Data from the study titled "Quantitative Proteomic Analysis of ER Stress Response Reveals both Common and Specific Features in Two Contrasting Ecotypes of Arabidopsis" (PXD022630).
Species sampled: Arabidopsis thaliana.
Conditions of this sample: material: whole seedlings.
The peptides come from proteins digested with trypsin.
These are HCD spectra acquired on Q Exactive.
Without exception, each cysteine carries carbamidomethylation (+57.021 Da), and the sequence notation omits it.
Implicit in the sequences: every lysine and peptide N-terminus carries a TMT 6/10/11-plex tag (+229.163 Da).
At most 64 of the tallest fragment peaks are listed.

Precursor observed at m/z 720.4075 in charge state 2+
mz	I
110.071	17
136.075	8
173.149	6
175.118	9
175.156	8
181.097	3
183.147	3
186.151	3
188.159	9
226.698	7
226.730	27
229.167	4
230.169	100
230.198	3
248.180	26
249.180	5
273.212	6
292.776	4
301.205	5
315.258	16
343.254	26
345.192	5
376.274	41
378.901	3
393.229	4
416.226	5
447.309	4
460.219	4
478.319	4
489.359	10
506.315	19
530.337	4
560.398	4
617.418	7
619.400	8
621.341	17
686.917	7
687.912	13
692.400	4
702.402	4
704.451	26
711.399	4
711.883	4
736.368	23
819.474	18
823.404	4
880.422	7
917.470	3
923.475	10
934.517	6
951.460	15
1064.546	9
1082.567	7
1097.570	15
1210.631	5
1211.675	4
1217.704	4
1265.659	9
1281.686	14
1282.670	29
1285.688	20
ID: LYDDSGALK - almost certain
Theoretical neutral mass: 1438.8073 Da
Mass error: -4.8 ppm
Precursor neutral mass: 1438.800 Da
Stretches of unproven order: none
Labelled peaks: {"136.075": "immonium Y", "230.169": "cleaved tag", "315.258": "a1", "343.254": "b1", "376.274": "y1", "478.319": "a2", "489.359": "y2", "506.315": "b2", "560.398": "y3", "617.418": "y4", "621.341": "b3", "704.451": "y5", "711.399": "parent-H2O++", "736.368": "b4", "819.474": "y6", "823.404": "b5", "880.422": "b6", "917.470": "y7-NH3", "923.475": "a7", "934.517": "y7", "951.460": "b7", "1064.546": "b8", "1097.570": "y8"}